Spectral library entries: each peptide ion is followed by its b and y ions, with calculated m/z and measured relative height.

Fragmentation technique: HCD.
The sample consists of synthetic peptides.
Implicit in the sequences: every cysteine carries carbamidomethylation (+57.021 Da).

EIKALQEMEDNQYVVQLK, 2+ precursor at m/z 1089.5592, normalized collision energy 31
147.113	236	y1
243.134	110	b2
260.197	508	y2
371.229	752	b3
388.255	584	y3
442.266	739	b4
487.324	999	y4
555.350	311	b5
586.392	420	y5
683.409	142	b6
715.335	112	b12++
749.456	278	y6
796.867	156	b13++
968.496	370	y16++
991.557	263	y8
1072.534	359	b9
1106.584	239	y9
1187.561	104	b10
1235.627	254	y10
1366.667	462	y11
1495.710	370	y12
1592.726	141	b13
1623.768	244	y13
1736.852	251	y14
1807.890	159	y15

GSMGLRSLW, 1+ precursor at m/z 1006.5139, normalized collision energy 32
333.123	472	b4
446.207	295	b5
561.314	241	y4
602.308	999	b6
689.340	415	b7
802.424	619	b8
862.460	144	y7

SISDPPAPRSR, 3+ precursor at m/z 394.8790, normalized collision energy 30
175.119	42	y1
201.123	36	b2
262.151	3	y2
288.155	3	b3
293.675	9	y5++
342.201	134	y6++
390.727	999	y7++
491.757	42	y9++
515.305	9	y4
548.299	3	y10++
586.342	12	y5
683.395	54	y6

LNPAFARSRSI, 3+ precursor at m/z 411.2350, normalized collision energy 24
132.102	6	y1
219.134	1	y2
228.134	82	b2
309.688	1	y5++
345.206	3	y6++
396.224	11	b4
418.741	14	y7++
454.259	28	y8++
462.267	2	y4
502.785	999	y9++
543.293	4	b5
559.807	133	y10++

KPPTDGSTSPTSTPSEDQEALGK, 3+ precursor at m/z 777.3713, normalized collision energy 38
147.113	328	y1
204.134	657	y2
226.155	257	b2
270.145	60	b5++
317.218	261	y3
388.255	296	y4
436.211	75	b9++
517.298	218	y5
537.259	490	y10++
539.282	174	b5
645.357	230	y6
760.384	246	y7
784.384	195	b8
871.416	999	b9
889.426	215	y8
976.458	483	y9
1069.516	105	b11
1073.511	894	y10
1257.596	82	b13

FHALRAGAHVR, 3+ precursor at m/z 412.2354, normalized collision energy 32
175.119	155	y1
206.127	11	y3++
241.645	4	y4++
270.156	4	y5++
274.187	18	y2
285.135	198	b2
305.675	8	y6++
313.182	6	b5++
356.172	18	b3
377.211	4	b7++
383.725	20	y7++
411.246	21	y3
440.267	150	y8++
475.786	999	y9++
481.259	8	b9++
482.283	12	y4
539.305	39	y5
544.315	202	y10++
610.342	71	y6

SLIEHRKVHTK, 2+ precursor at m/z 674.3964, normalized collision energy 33
147.113	195	y1
201.123	604	b2
248.160	704	y2
314.207	155	b3
385.219	593	y3
453.275	493	y7++
482.290	112	b8++
484.288	136	y4
517.796	187	y8++
550.820	999	b9++
574.338	426	y9++
601.344	734	b10++
612.383	197	y5
736.410	175	b6
768.484	131	y6
864.505	545	b7
905.543	585	y7
963.573	725	b8
1034.585	632	y8
1100.632	600	b9
1147.669	230	y9

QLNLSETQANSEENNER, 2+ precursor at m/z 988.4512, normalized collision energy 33
175.119	175	y1
242.150	539	b2
304.162	94	y2
356.193	634	b3
418.204	138	y3
469.277	167	b4
532.247	328	y4
556.309	53	b5
661.290	344	y5
685.352	43	b6
786.399	47	b7
790.333	228	y6
877.365	474	y7
914.458	19	b8
924.422	55	y16++
991.408	743	y8
1062.445	999	y9
1190.503	522	y10
1291.551	849	y11
1420.594	432	y12
1507.625	738	y13
1620.710	129	y14
1734.753	103	y15

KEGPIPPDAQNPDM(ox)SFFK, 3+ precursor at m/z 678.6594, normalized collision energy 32
147.113	137	y1
258.145	82	b2
294.181	95	y2
315.166	27	b3
441.250	39	y3
444.202	374	y7++
453.240	75	b9++
517.269	27	b10++
525.303	999	b5
528.282	77	y4
574.291	28	b11++
622.356	113	b6
675.317	74	y5
706.811	41	y12++
755.338	335	y13++
790.344	113	y6
834.436	225	b8
887.397	702	y7
905.473	227	b9
1001.440	210	y8
1033.531	146	b10
1147.574	82	b11

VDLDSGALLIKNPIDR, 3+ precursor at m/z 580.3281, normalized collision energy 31
175.119	181	y1
215.103	512	b2
290.146	34	y2
328.187	36	b3
371.714	35	y6++
403.230	15	y3
428.256	28	y7++
443.214	45	b4
484.798	74	y8++
500.283	298	y4
541.340	143	y9++
576.859	77	y10++
605.369	184	y11++
614.326	357	y5
648.885	798	y12++
706.399	951	y13++
742.421	517	y6
762.941	999	y14++
820.454	872	y15++
855.505	560	y7
968.589	422	y8
1081.673	161	y9
1152.710	28	y10
1209.731	42	y11
1296.763	39	y12
1411.790	23	y13

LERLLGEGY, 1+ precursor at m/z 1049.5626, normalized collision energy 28
399.235	300	b3
512.319	92	b4
538.251	119	y5
625.403	103	b5
651.335	84	y6
682.425	65	b6
807.436	695	y7
811.467	999	b7
868.489	188	b8
936.479	57	y8

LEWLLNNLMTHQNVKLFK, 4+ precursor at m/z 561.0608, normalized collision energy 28
147.113	91	y1
243.134	663	b2
294.181	59	y2
407.265	49	y3
429.213	246	b3
491.606	40	y12+++
507.298	107	y8++
529.621	113	y13+++
542.297	148	b4
557.822	258	y9++
567.315	292	y14+++
605.010	218	y15+++
623.342	640	y10++
667.036	471	y16+++
679.884	237	y11++
736.906	302	y12++
793.927	747	y13++
850.469	999	y14++
883.467	111	b7
907.011	202	y15++

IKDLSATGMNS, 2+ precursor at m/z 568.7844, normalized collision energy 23
106.050	76	y1
220.093	999	y2
242.186	268	b2
351.133	103	y3
357.213	150	b3
365.211	8	b7++
393.721	50	b8++
408.155	244	y4
459.242	50	b9++
470.297	362	b4
509.202	408	y5
512.242	64	y10++
516.263	624	b10++
557.329	288	b5
580.240	251	y6
628.366	399	b6
667.272	269	y7
729.414	441	b7
780.356	27	y8
786.436	298	b8
895.383	83	y9
917.476	807	b9
1023.478	110	y10
1031.519	126	b10

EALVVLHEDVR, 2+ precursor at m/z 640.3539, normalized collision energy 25
175.119	42	y1
201.087	148	b2
274.187	999	y2
314.171	319	b3
328.162	14	y5++
384.704	25	y6++
389.214	35	y3
413.239	230	b4
434.238	88	y7++
483.772	176	y8++
512.308	135	b5
518.257	93	y4
540.314	204	y9++
575.833	71	y10++
625.392	61	b6
655.316	397	y5
762.451	52	b7
768.400	458	y6
867.468	537	y7
891.493	27	b8
966.537	189	y8
1006.520	584	b9
1079.621	37	y9
1105.589	24	b10